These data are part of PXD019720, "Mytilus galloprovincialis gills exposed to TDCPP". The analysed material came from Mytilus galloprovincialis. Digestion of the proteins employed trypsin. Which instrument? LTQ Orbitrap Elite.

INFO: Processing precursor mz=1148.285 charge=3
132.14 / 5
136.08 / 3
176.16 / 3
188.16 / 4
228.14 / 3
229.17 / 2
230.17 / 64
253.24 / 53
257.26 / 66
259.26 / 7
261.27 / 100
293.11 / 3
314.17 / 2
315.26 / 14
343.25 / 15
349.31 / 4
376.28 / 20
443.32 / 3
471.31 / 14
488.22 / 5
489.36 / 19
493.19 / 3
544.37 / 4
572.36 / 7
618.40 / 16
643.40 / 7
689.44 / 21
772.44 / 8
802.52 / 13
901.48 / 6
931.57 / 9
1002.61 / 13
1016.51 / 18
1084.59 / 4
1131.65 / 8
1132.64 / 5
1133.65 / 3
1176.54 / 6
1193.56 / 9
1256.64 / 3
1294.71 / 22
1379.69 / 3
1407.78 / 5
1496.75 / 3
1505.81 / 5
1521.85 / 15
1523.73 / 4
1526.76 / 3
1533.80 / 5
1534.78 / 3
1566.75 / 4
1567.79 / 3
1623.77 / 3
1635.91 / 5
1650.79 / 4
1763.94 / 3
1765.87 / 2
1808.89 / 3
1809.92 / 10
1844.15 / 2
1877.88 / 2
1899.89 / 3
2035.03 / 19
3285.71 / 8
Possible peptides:
#1 (tmt)-LQTAEEDC(cam)K(tmt)FQINIYEAEIAELK(tmt) (99%)
PTMs: a TMT 6/10/11-plex tag on the N-terminus, carbamidomethylation on C8, a TMT 6/10/11-plex tag on K9 and a TMT 6/10/11-plex tag on K23 | Theoretical neutral mass: 3441.8310 Da | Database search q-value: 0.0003 | Protein match: Uncharacterized protein (MGAL_10B077567, A0A8B6HIW0) | Organism: Mytilus galloprovincialis | Precursor neutral mass: 3441.833 Da | Order not shown by the fragments: F10-I12
Explained peaks:
ion	m/z
y1	376.28
y2	489.36
y3	618.40
y4	689.44
y5	802.52
y6	931.57
y7	1002.61
y8	1131.65
y9	1294.71
y10	1407.78
y11	1521.85
b1	343.25
b2	471.31
b3	572.36
b4	643.40
b5	772.44
b6	901.48
b7	1016.51
b8	1176.54
b9	1533.80
b17^2	1256.64
a1	315.26
a2	443.32
a3	544.37
a9	1505.81
int AEI	314.17
int YEAE	493.19
imm. Y	136.08
whole tag	230.17